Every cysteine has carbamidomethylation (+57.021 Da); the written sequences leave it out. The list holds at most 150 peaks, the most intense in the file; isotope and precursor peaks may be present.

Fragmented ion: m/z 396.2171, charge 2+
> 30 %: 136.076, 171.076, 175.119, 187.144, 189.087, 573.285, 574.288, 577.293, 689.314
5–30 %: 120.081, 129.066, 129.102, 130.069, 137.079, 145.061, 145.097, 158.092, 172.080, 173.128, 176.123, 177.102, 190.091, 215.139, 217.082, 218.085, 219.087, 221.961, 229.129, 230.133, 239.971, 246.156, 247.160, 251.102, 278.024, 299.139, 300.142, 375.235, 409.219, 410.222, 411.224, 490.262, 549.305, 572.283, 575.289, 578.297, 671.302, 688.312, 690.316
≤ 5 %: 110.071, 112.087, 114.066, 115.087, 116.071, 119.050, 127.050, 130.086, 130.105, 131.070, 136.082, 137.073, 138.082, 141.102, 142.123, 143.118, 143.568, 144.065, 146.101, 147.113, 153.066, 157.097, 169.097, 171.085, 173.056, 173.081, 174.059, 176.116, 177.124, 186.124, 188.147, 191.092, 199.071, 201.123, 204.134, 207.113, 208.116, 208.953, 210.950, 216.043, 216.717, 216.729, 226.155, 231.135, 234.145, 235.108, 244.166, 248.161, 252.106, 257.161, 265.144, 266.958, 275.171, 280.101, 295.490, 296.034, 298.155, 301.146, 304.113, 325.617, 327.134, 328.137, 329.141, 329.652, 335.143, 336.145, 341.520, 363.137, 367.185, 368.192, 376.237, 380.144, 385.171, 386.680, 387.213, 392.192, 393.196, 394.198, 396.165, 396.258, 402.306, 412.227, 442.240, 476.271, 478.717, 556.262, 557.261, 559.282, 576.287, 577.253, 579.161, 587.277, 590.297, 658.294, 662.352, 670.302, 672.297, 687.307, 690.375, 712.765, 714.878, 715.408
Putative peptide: TLSDTVR
Chance of being right: 0.95
Next best: nothing close
Precursor error: +1.5 ppm
Explained intensity: 22%
Bonds covered: 5 of 6
Source protein: Pentafunctional AROM polypeptide (A0A0F7SV77)
Residues: 403-409
Protein's organism: Phaffia rhodozyma
Residues the ladder does not order: T5-V6
Peak assignments:
y1: 175.119
y3: 375.235
y4: 490.262
y5: 577.293
y6: 690.375
b2: 215.139
y1-NH3: 158.092
y2-NH3: 257.161
y5-H2O: 559.282
a2: 187.144
prec-H2O++: 387.213
int SDT: 304.113
imm. R-NH3: 112.087
y1 isotope: 176.123
y1 2nd isotope: 177.124
a2 isotope: 188.147
y3 isotope: 376.237
y5 isotope: 578.297

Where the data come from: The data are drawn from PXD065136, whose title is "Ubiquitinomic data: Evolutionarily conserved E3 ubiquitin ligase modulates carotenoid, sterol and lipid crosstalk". The sample analysed here came from Phaffia rhodozyma. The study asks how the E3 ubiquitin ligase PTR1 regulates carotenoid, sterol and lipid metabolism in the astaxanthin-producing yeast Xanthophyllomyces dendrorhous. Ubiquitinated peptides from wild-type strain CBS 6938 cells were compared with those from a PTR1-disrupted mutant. The sample: strain: CBS 6938; genotype: wild type; material: cells; time: 12 h culture; extract: K-ε-GG ubiquitin remnant peptide enrichment. Protein digestion was performed with trypsin. MS instrument: Q Exactive HF-X | fragmentation: HCD.